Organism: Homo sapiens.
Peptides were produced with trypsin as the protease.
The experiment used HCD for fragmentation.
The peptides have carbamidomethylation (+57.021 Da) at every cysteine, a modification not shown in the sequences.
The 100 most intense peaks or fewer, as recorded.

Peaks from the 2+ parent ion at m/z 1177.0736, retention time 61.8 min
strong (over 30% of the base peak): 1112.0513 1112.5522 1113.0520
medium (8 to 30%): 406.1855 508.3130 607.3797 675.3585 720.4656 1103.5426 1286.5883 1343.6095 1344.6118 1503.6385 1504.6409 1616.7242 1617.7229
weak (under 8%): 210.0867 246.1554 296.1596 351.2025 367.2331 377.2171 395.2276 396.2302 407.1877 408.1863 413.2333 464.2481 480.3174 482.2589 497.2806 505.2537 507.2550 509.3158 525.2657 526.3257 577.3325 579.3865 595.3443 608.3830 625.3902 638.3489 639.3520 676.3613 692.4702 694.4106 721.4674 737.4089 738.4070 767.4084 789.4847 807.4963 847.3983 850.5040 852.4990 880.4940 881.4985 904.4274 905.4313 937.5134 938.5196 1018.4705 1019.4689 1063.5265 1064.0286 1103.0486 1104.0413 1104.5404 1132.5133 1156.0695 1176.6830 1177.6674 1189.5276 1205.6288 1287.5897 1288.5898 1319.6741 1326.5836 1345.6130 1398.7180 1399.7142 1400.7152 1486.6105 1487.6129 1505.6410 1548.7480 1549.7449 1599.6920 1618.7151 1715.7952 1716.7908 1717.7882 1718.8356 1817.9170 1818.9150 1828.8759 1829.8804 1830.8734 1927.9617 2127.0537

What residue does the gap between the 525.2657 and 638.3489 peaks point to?
Difference 113.0832, in line with leucine or isoleucine (L/I) (residue mass 113.0841).

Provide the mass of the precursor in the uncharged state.
The value is 2352.133 Da, the product of (m/z − 1.00728) and 2.

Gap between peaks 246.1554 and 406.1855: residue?
For a gap of 160.0301, the match is cysteine (C) with carbamidomethylation, with residue mass 160.0306.

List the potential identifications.
[Carbamyl]-SPPTVLVICGPGNNGGDGLVCAR
Assignment confidence: 0.99

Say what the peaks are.
210.0867	b2-H2O
246.1554	y2
296.1596	internal PPT
395.2276	internal PPTV
396.2302	internal PPTV iso1
406.1855	y3
407.1877	y3 iso1
408.1863	b4-H2O
505.2537	y4
507.2550	b5-H2O
508.3130	internal PPTVL
509.3158	internal PPTVL iso1
525.2657	b5
607.3797	internal PPTVLV
608.3830	internal PPTVLV iso1
638.3489	b6
639.3520	b6 iso1
675.3585	y6
676.3613	y6 iso1
850.5040	b8
904.4274	y9
905.4313	y9 iso1
1018.4705	y10
1019.4689	y10 iso1
1063.5265	y21++
1064.0286	y21++ iso1
1103.0486	y22-H2O++
1103.5426	y22-NH3++
1104.0413	y22-NH3++ iso1
1104.5404	y22-NH3++ iso2
1112.0513	y22++
1112.5522	y22++ iso1
1113.0520	y22++ iso2
1132.5133	y11
1189.5276	y12
1286.5883	y13
1287.5897	y13 iso1
1288.5898	y13 iso2
1326.5836	y14-NH3
1343.6095	y14
1344.6118	y14 iso1
1345.6130	y14 iso2
1486.6105	y15-NH3
1487.6129	y15-NH3 iso1
1503.6385	y15
1504.6409	y15 iso1
1505.6410	y15 iso2
1599.6920	y16-NH3
1616.7242	y16
1617.7229	y16 iso1
1618.7151	y16 iso2
1715.7952	y17
1716.7908	y17 iso1
1717.7882	y17 iso2
1828.8759	y18
1829.8804	y18 iso1
1830.8734	y18 iso2

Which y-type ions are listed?
y2, y3, y4, y6, y9, y10, y11, y12, y13, y14, y15, y16, y17, y18, y21 and y22.